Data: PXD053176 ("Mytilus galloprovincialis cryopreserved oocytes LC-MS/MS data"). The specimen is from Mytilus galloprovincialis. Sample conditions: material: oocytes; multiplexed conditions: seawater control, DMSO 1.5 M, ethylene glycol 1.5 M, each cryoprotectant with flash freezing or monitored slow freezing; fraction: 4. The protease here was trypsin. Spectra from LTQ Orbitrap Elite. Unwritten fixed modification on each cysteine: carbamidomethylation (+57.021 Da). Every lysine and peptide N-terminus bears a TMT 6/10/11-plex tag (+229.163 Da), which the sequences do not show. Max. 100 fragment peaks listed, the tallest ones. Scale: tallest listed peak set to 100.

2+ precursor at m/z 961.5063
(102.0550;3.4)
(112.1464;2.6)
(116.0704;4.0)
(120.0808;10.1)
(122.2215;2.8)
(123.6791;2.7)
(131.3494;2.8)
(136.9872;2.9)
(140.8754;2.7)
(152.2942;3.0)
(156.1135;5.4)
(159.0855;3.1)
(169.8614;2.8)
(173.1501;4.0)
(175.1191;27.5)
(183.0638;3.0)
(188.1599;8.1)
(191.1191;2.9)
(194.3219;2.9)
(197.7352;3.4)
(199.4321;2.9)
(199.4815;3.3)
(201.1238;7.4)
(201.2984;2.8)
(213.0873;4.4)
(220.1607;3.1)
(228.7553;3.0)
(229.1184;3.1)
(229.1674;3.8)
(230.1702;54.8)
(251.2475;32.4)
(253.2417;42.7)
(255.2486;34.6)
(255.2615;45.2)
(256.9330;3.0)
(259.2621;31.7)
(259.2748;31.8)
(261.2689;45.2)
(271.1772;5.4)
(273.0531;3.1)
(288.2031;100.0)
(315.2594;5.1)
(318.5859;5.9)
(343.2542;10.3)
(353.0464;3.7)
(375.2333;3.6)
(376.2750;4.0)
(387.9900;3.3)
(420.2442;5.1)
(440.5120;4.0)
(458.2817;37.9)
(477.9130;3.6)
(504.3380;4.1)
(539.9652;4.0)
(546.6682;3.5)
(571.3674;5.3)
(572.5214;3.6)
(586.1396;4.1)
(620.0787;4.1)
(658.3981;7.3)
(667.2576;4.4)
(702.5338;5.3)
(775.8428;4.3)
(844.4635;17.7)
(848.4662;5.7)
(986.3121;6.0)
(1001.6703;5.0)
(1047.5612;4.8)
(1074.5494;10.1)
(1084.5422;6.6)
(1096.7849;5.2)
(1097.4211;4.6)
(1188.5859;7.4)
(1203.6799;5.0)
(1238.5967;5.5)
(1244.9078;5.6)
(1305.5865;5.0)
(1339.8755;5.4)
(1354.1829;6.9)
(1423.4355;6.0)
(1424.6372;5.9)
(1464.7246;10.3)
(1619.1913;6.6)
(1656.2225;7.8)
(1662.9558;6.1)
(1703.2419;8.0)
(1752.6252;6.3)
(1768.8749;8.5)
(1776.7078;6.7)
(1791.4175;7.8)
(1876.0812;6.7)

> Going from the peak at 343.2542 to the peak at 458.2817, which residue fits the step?
Peak-to-peak difference 115.0275; matches aspartate (D), residue mass 115.0269.

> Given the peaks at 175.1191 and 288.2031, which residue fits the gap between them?
Subtraction gives 113.0840, which matches the residue mass of leucine or isoleucine (L/I) (113.0841).

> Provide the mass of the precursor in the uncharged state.
It comes to 1920.998 Da, via (m/z − 1.00728) × 2.

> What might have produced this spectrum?
LDLSGETENFALDIR, probability 99%

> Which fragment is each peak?
102.0550 → imm. E
120.0808 → imm. F
175.1191 → y1
230.1702 → intact tag
271.1772 → y2-NH3
288.2031 → y2
315.2594 → a1
343.2542 → b1
458.2817 → b2
571.3674 → b3
658.3981 → b4
844.4635 → b6
848.4662 → y7
1074.5494 → b8
1188.5859 → b9
1464.7246 → y13

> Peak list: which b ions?
b1, b2, b3, b4, b6, b8 and b9.

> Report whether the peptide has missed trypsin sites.
Missed cleavages: none.

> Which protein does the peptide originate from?
UDP-glucose:glycoprotein glucosyltransferase (MGAL_10B055210, A0A8B6CDP2), residues 424 to 438.